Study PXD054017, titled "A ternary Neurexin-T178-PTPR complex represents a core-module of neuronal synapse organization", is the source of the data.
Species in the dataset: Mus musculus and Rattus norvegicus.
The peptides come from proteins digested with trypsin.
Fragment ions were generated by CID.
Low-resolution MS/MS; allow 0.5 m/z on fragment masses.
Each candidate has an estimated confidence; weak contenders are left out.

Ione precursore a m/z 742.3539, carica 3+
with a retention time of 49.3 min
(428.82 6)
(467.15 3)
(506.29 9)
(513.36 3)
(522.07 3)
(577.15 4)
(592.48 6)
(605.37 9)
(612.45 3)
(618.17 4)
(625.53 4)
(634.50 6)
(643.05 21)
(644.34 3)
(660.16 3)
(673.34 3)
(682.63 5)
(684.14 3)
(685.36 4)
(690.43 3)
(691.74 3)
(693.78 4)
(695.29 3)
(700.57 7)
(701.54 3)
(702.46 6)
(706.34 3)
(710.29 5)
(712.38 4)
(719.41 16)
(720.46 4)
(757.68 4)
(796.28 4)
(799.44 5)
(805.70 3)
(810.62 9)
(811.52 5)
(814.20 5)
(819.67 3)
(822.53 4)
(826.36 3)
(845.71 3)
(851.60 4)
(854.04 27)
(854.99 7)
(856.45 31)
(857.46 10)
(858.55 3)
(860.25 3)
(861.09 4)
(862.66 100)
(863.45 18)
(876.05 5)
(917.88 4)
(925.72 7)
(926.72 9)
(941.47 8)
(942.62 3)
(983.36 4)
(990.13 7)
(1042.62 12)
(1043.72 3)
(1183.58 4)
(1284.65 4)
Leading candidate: [Formyl]-GSSNKPLNDNQWHNVMISR, probability 0.40; else GSS[Formyl]NKPLNDNQWHNVMISR, probability 0.25; else GS[Formyl]SNKPLNDNQWHNVMISR, probability 0.25
Too few site-determining ions to place the modification firmly.
Neutral mass: 2224.040 Da
Fragment matches, taking the likeliest candidate: 506.29 is y4, 605.37 is y5, 719.41 is y6, 856.45 is y7, 1042.62 is y8, 1284.65 is y10, 643.05 is y10++, 862.66 is y14++, 926.72 is y15++, 712.38 is b7, 826.36 is b8, 941.47 is b9, 1183.58 is b11, 592.48 is b11++, 810.62 is b14++, 720.46 is y6 isotope, 857.46 is y7 isotope, 942.62 is b9 isotope, 1043.72 is y8 isotope